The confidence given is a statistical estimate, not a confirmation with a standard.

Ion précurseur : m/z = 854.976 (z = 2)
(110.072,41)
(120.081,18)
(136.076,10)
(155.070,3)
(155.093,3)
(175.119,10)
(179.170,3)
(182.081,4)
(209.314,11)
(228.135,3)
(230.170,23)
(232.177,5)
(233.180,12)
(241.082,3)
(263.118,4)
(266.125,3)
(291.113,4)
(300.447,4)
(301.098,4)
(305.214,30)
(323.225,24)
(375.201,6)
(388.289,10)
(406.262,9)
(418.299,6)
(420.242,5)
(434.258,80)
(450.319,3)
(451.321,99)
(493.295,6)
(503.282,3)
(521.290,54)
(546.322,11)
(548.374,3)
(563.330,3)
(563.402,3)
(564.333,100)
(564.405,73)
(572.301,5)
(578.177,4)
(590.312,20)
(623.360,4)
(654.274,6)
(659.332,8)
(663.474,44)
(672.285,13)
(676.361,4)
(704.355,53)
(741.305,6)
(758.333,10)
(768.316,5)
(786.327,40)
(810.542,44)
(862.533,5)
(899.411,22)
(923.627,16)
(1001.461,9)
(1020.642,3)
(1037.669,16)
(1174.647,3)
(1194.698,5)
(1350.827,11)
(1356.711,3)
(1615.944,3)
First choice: [+304.2071]-ESC[+47.9847]NLFVLK[+304.2071] (prob. 0.90)
Chemical formula: C63[13C]14H127N13[15N]4O23S
Cleavages seen: 8 of 8
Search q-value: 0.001
From protein: 72 kDa type IV collagenase (MMP2, P08253)
Residues: 63-71
Protein's organism: Homo sapiens
Order not shown by the fragments: none
Fragment matches: 120.08 = imm F; 228.14 = NL internal; 305.21 = intact tag; 375.20 = NLF internal; 406.26 = a1; 434.26 = b1; 451.32 = y1; 493.30 = a2; 503.28 = b2-H2O; 521.29 = b2; 564.41 = y2; 654.27 = b3-H2O; 663.47 = y3; 672.29 = b3; 758.33 = a4; 768.32 = b4-H2O; 786.33 = b4; 810.54 = y4; 899.41 = b5; 923.63 = y5; 1020.64 = y6-NH3; 1037.67 = y6

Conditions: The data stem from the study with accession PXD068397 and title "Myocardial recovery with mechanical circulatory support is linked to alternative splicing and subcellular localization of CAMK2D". The sample material stems from Homo sapiens. The study seeks molecular signatures of myocardial recovery (reverse remodeling) after left ventricular assist device support in heart failure. Paired pre- and post-LVAD myocardial samples from responders and non-responders, plus non-failing control hearts, were profiled by RNA-seq and TMT proteomics and phosphoproteomics, with follow-up in rodent cardiomyocytes and engineered heart tissues. Digestion: trypsin. The instrument was Q Exactive HF-X. Charge deconvolution was applied to those fragments whose charge was readable.